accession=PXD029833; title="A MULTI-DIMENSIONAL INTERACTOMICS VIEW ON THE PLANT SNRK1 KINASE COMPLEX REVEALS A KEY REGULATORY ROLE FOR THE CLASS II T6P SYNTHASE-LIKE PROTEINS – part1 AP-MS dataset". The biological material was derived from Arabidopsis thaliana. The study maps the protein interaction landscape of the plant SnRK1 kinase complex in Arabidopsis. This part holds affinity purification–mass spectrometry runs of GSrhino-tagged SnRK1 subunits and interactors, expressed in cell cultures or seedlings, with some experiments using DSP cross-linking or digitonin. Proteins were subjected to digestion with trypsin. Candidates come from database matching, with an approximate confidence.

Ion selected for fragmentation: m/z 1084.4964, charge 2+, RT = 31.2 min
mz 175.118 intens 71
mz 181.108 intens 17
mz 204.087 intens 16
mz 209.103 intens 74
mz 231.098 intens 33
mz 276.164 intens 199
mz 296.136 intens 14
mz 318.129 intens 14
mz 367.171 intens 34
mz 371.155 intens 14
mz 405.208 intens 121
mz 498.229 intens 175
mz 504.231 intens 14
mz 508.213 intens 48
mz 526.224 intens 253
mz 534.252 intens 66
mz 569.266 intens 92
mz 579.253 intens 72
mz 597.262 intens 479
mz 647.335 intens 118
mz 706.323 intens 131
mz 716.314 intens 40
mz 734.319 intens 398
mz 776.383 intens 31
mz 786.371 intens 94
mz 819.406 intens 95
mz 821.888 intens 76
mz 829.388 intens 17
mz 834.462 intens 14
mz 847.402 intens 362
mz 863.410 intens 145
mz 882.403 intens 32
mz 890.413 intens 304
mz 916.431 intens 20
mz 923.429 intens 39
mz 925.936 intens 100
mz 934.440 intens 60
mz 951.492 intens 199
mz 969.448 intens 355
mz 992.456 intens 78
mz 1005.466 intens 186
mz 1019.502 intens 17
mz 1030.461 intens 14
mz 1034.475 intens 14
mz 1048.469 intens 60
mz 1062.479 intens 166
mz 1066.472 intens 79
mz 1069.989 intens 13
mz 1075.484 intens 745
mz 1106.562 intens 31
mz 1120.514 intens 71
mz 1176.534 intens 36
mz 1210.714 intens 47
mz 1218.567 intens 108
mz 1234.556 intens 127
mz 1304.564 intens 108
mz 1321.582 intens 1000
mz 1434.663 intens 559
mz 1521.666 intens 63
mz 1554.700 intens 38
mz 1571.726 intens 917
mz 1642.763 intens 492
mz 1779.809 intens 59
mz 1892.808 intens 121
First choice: TESAHAHISNQESELEETR (prob. 99%)
Modifications: none
Share of listed intensity explained: 90%
Bond coverage: 17 of 18
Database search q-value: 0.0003
Annotation:
175.118	y1
276.164	y2
405.208	y3
534.252	y4
647.335	y5
776.383	y6
863.410	y7
992.456	y8
1120.514	y9
1234.556	y10
1321.582	y11
1434.663	y12
1571.726	y13
786.371	y13 2+
1642.763	y14
821.888	y14 2+
1779.809	y15
890.413	y15 2+
925.936	y16 2+
969.448	y17 2+
231.098	b2
318.129	b3
526.224	b5
597.262	b6
734.319	b7
847.402	b8
934.440	b9
1048.469	b10
1176.534	b11
1521.666	b14
882.403	b16 2+
1892.808	b17
1304.564	y11-NH3
1554.700	y13-NH3
371.155	b4-H2O
508.213	b5-H2O
579.253	b6-H2O
716.314	b7-H2O
829.388	b8-H2O
916.431	b9-H2O
1030.461	b10-H2O
498.229	a5
569.266	a6
706.323	a7
819.406	a8
1075.484	prec-H2O 2+
181.108	internal AH-CO
209.103	internal AH
296.136	internal SAH
367.171	internal SAHA